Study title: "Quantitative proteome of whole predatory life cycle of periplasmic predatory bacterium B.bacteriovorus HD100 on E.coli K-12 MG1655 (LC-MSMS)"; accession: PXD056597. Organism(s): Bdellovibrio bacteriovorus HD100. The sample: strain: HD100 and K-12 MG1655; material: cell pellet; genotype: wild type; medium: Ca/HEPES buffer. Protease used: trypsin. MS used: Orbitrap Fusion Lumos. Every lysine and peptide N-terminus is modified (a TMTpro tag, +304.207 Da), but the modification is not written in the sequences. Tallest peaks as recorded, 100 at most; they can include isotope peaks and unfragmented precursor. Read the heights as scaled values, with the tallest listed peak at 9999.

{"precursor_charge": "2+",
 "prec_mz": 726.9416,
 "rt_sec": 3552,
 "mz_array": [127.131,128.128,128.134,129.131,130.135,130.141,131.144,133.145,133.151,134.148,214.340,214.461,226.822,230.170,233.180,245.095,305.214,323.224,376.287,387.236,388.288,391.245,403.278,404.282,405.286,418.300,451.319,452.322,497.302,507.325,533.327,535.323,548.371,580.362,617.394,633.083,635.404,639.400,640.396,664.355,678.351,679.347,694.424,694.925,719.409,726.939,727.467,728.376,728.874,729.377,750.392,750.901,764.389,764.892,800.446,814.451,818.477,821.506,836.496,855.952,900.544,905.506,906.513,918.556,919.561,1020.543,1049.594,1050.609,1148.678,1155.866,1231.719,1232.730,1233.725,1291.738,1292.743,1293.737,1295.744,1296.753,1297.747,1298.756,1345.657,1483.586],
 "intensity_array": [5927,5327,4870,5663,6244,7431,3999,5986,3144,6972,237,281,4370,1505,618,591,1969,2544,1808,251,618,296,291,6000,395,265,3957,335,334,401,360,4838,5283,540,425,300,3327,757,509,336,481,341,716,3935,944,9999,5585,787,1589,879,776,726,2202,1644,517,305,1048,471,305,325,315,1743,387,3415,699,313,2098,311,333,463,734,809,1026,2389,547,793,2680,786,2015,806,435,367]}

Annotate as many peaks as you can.
451.319 y1, 548.371 y2, 635.404 y3, 821.506 y5, 918.556 y6, 1049.594 y7, 404.282 b1, 535.323 b2, 719.409 b4, 818.477 b5, 905.506 b6, 617.394 y3-H2O, 900.544 y6-H2O, 376.287 a1, 507.325 a2, 726.939 parent++, 305.214 intact tag, 127.131 reporter, 128.128 reporter, 128.134 reporter, 129.131 reporter, 130.135 reporter, 130.141 reporter, 131.144 reporter, 133.145 reporter, 133.151 reporter, 134.148 reporter, 405.286 b1 13C, 452.322 y1 13C, 906.513 b6 13C, 919.561 y6 13C

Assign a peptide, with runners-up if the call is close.
VMPSVSPK
Reliability: 0.99
Next best: none